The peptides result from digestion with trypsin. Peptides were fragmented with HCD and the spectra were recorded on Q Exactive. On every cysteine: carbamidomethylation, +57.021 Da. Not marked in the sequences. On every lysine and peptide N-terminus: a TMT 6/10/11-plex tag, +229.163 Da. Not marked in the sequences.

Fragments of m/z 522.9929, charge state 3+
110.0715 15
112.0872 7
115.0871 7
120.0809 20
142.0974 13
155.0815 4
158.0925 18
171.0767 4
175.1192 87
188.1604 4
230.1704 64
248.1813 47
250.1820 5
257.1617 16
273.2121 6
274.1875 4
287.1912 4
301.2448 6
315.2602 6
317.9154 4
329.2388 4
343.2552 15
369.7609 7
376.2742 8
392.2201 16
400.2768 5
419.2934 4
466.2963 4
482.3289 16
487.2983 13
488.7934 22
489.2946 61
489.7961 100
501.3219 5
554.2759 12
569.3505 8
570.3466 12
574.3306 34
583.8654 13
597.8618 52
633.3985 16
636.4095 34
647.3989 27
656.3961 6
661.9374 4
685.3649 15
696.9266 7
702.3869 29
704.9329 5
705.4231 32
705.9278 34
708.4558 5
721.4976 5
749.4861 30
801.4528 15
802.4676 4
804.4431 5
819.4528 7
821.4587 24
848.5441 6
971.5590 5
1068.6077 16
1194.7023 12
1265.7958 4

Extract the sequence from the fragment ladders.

The uncharged mass of the precursor at m/z 522.9929 (3+) is 1565.957 Da.

Stepping through the y ions from the C-terminus, beginning from water plus a proton (19.018):
y1 175.1192: +156.1014 = R
y2 274.1875: +99.0683 = V
y? 487.2983: +213.1108 = a gap that fits G + R, or N + V (order open)
y? 574.3306: +87.0323 = S
y? 702.3869: +128.0563 = Q
y? 801.4528: +99.0659 = V
y? 971.5590: +170.1062 = a gap that fits A + V, or G + L/I (order open)
y? 1068.6077: +97.0487 = P
From the last y ion up to MH+: 498.36 = a gap that fits L/I + R, after taking off the terminal +229.16 (order open)

Starting from a proton (1.007), the b series reads from the N-terminus:
b1 343.2552: +342.2479 = L/I with the terminal +229.16
b? 1194.7023: +851.4471 = a gap (residues unknown)
From: last b ion; to: whole peptide (MH+ - H2O); difference: 354.25 = a gap (residues unknown)

The complement of y 1068.6077 lies 156.11 from b 343.2552: R
The complement of y 487.2983 lies 114.03 from b 1194.7023: tentatively N, or G + G
The complement of y 274.1875 lies 99.08 from b 1194.7023: V

Combined: LRP<170.1062>VQS<114.03>VVR. These steps give only the mass of each gap. Read L as L or I.

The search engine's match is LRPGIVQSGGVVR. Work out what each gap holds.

170.1062: GI, 170.106 by calculation
114.03: GG, 114.043 by calculation
Total: 1565.957 Da calculated, 1565.957 Da from the precursor.

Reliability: 99%
Assigned peaks:
175.1192	y1
230.1704	tag ion
597.8618	b10^2
574.3306	y6
636.4095	b4-NH3
749.4861	b5-NH3
702.3869	y7
647.3989	b11^2
158.0925	y1-NH3
482.3289	b2-NH3
1068.6077	y11
392.2201	y8-H2O^2
257.1617	y2-NH3
685.3649	y7-NH3
343.2552	b1
801.4528	y8
487.2983	y5
1194.7023	b10
569.3505	b9^2
696.9266	b12^2
112.0872	imm R-NH3
848.5441	b6-NH3
315.2602	a1
971.5590	y10
250.1820	b2^2
274.1875	y2
155.0815	internal PG